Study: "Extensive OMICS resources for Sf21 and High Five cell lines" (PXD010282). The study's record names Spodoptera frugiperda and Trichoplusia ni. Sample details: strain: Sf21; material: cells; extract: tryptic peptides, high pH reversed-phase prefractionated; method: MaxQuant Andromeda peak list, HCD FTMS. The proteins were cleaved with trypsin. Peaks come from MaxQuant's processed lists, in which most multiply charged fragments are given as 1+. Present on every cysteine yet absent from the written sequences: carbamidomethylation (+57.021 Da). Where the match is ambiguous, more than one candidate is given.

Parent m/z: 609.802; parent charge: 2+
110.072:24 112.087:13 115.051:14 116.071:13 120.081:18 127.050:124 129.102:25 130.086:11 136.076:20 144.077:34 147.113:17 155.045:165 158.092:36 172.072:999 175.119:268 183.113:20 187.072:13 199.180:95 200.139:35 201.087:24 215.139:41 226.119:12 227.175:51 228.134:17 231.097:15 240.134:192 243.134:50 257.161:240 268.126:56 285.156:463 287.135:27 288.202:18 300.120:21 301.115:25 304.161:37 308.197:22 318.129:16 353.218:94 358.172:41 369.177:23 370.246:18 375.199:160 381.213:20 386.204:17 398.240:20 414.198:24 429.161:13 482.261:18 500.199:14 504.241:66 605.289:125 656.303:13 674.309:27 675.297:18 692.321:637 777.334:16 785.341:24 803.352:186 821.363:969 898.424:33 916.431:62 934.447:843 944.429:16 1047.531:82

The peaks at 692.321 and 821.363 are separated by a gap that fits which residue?
Observed 129.042, residue mass 129.043, matched to glutamate (E).

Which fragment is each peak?
y1 +R = 175.119, y2 +E = 304.161, y3 +A = 375.199, y4 +E = 504.241, y5 +T = 605.289, y6 +S = 692.321, y7 +E = 821.363, y8 +L = 934.447, y9 +I = 1047.531, b2 +GN = 172.072, b3 +I = 285.156, b4 +L = 398.240, y1-NH3 = 158.092, y2-NH3 = 287.135, y3-NH3 = 358.172, y6-H2O = 674.309, y6-NH3 = 675.297, y7-H2O = 803.352, y8-H2O = 916.431, b2-NH3 = 155.045, b3-NH3 = 268.126, b4-NH3 = 381.213, b9-NH3 = 898.424, a2 = 144.077, a3 = 257.161, a4 = 370.246, internal IL-CO = 199.180, internal NI-CO = 200.139, internal EA = 201.087, internal LE-CO = 215.139, internal IL = 227.175, internal NI = 228.134, internal TE = 231.097, internal LE = 243.134, internal EST-H2O = 300.120, internal EST = 318.129, imm(R-NH3) = 112.087

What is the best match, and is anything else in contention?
{"GNILESTEAER": "99%"}

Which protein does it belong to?
Translation initiation factor eIF2B subunit epsilon (LOC118263377, A0A9R0CW35, Spodoptera frugiperda), residues 413 to 423; it is shared, with other genes numbering 1.